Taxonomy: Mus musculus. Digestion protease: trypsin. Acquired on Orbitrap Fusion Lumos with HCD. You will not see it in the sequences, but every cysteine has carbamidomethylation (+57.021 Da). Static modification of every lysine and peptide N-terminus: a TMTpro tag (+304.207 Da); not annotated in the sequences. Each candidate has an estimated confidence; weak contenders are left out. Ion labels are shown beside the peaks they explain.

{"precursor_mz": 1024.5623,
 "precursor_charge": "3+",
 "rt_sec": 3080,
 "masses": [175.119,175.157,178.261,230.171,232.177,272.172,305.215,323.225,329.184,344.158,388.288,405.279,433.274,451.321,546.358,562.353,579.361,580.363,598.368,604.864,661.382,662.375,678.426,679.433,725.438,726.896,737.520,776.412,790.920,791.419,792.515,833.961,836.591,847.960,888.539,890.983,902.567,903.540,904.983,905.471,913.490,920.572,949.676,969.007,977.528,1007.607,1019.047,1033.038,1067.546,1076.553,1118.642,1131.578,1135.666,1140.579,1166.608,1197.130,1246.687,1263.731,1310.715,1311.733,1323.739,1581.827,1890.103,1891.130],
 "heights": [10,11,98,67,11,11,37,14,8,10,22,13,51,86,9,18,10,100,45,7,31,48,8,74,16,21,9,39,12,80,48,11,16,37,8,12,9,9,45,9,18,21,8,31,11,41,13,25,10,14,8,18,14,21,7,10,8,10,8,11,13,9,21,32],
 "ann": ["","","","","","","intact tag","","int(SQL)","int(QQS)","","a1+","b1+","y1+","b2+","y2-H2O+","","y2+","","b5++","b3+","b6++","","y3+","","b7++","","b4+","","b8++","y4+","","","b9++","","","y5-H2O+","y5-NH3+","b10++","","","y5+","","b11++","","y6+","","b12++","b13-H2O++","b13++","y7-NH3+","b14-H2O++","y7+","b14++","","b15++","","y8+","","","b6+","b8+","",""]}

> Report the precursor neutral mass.
3070.665 Da, calculated as (m/z − 1.00728) × 3.

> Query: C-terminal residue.
K, that is, lysine.

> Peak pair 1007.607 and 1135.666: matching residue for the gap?
The distance between the peaks is 128.059, which fits the residue mass of glutamine (Q), 128.059.

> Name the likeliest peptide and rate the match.
QLDDKDEEINQQSQLVEK
P(correct): 0.99

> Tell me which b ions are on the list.
b1, b2, b3, b4, b5, b6, b7, b8, b9, b10, b11, b12, b13, b14 and b15.

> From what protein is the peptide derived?
Kinesin-1 heavy chain (Kif5b, Q61768), residues 431 to 448.

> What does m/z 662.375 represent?
The identity of the m/z 662.375 peak is b6++: the first 6 residues (QLDDKD), charge 2+.